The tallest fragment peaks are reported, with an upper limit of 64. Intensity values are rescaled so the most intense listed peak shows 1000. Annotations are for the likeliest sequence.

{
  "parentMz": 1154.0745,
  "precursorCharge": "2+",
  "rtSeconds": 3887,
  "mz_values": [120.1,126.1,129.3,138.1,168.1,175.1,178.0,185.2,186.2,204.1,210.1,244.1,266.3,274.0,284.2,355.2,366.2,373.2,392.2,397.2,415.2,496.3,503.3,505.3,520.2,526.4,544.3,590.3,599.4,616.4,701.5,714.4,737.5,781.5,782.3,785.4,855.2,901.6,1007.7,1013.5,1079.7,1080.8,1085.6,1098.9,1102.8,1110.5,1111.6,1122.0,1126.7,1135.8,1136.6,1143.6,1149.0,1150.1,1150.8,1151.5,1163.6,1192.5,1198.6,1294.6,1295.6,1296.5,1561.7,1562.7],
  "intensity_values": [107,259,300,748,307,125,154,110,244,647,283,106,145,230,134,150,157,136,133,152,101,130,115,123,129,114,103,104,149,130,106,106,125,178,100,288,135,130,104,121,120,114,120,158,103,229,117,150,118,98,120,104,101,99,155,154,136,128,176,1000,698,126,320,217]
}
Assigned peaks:
175.1 y1 +R
415.2 y3 +CH
544.3 y4 +E
714.4 y6 +AV
785.4 y7 +A
1294.6 y12
1561.7 y15 +PGI
781.5 y15^2
855.2 y16^2 +F
355.2 b3 +LLQ
397.2 y3-H2O
599.4 b5 or y11^2
1013.5 b9 or y9
1110.5 y10 or b10
120.1 Imm-F
1295.6 y12 13C
1562.7 y15 13C
Suggested sequence: LLQDEFPGIPSPLDAAVECHR (very high, 99%)
Formula: C102H159N27O32S
Precursor error: -0.9 ppm
Bond coverage: 9 of 20
Protein match: Hemopexin (HPX, P02790)
Protein positions: 131-151
Measured neutral mass: 2306.134 Da

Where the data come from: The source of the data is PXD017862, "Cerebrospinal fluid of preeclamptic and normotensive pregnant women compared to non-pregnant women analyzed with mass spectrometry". Species: Homo sapiens. Cleavage enzyme: trypsin. Run on Orbitrap Fusion Lumos, fragmented with HCD. Low-resolution MS/MS; allow 0.5 m/z on fragment masses.